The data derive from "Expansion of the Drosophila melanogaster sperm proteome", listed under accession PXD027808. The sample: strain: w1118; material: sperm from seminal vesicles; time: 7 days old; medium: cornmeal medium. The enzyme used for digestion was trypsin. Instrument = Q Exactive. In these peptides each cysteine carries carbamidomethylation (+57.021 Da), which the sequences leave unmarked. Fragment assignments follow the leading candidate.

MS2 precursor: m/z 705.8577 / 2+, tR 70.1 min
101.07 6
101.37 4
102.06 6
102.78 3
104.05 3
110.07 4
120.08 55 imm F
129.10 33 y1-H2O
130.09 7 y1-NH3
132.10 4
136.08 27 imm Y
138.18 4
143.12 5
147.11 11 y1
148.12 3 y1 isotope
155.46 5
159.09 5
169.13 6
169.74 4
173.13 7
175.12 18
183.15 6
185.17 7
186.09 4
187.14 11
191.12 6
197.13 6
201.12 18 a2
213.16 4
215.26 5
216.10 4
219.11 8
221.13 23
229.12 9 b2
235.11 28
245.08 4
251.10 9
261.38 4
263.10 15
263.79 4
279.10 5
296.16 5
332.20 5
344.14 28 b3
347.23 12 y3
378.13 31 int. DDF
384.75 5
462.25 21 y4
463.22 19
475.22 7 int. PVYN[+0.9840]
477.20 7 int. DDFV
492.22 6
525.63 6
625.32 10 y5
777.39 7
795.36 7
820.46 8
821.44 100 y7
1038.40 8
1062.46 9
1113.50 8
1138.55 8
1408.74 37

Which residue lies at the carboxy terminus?
Lysine, written K.

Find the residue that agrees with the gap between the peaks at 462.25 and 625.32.
The peaks are 163.07 apart, matching tyrosine (Y) with residue mass 163.06.

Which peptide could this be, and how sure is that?
IDDFVPVYN[+0.9840]SIK
Reliability: 99%